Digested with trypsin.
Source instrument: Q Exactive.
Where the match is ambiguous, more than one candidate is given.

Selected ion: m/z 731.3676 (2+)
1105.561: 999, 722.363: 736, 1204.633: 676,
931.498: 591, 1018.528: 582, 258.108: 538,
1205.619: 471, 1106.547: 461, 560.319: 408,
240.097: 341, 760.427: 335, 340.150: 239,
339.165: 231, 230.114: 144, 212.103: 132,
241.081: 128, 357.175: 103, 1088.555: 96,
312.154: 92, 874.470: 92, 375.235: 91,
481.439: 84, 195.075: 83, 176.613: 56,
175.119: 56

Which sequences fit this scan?
QEVSSGNSLANSLR [0.99]

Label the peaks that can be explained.
ion	m/z
y1	175.119
y3	375.235
y5	560.319
y7	760.427
y8	874.470
y9	931.498
y10	1018.528
y11	1105.561
y12	1204.633
b2	258.108
b3	357.175
b2-H2O	240.097
b2-NH3	241.081
b3-H2O	339.165
b3-NH3	340.150
a2	230.114
precursor-H2O(2+)	722.363

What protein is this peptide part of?
Type IV pilus assembly protein PilC (pilC, P22609), residues 78 to 91.

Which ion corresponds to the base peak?
Ion: y11. m/z: 1105.561. Corresponds to the last 11 residues (SSGNSLANSLR), charge 1+.

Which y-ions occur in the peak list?
y1, y3, y5, y7, y8, y9, y10, y11 and y12.